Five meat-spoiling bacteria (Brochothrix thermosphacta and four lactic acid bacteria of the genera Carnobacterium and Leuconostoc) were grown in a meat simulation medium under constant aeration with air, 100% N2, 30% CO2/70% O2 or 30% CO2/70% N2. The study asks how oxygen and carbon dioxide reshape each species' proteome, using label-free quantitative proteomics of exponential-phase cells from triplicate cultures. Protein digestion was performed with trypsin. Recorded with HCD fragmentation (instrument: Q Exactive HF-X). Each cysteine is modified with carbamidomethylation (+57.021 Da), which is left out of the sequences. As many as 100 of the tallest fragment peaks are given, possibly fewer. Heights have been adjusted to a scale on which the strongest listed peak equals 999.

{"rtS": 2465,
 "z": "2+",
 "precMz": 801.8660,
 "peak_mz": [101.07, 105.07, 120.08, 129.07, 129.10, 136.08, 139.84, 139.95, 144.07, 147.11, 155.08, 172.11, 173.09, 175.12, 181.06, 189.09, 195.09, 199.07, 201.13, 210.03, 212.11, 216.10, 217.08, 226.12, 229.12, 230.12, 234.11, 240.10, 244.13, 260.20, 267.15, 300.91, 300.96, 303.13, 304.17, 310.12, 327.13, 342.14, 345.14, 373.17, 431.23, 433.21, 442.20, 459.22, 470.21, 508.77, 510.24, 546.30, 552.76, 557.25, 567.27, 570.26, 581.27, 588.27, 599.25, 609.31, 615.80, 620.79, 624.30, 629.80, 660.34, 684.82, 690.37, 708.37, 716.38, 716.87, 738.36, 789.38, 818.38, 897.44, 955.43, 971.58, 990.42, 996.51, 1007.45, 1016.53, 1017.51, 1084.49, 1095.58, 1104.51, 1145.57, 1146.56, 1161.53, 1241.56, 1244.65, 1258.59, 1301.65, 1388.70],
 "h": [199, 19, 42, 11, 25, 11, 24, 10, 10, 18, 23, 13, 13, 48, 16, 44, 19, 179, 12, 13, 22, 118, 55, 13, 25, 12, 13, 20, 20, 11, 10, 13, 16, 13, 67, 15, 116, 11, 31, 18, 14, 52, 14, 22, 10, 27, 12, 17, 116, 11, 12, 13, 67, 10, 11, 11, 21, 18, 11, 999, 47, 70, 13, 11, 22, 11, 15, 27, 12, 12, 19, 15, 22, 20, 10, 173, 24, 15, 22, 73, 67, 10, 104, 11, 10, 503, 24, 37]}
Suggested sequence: DTQPGPW[Dioxidation]ENIEER, 0.90
Modifications: dioxidation on W7
Chemical formula: C67H99N19O27
Calculated mass: 1601.6958 Da
Mass error: +13.5 ppm
Explained intensity: 70%
Cleavages seen: 11 of 12
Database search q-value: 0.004
Observed mass: 1601.717 Da
Stretches of unproven order: D1-T2
Assigned peaks: Imm-Q (101.07), internal PG (155.08), y1 (175.12), a2 (189.09), b2-H2O (199.07), internal TQ-H2O (212.11), b2 (217.08), internal QP (226.12), internal TQ (230.12), y2 (304.17), b3-H2O (327.13), b3 (345.14), y3 (433.21), b4 (442.20), internal PGPW[Dioxidation] (470.21), y4 (546.30), y8++ (552.76), y9++ (581.27), internal PGPW[Dioxidation]E (599.25), y10-H2O++ (620.79), y10++ (629.80), y5 (660.34), y11-H2O++ (684.82), y6 (789.38), y7 (1007.45), y8 (1104.51), y9 (1161.53), y10-NH3 (1241.56), y10 (1258.59)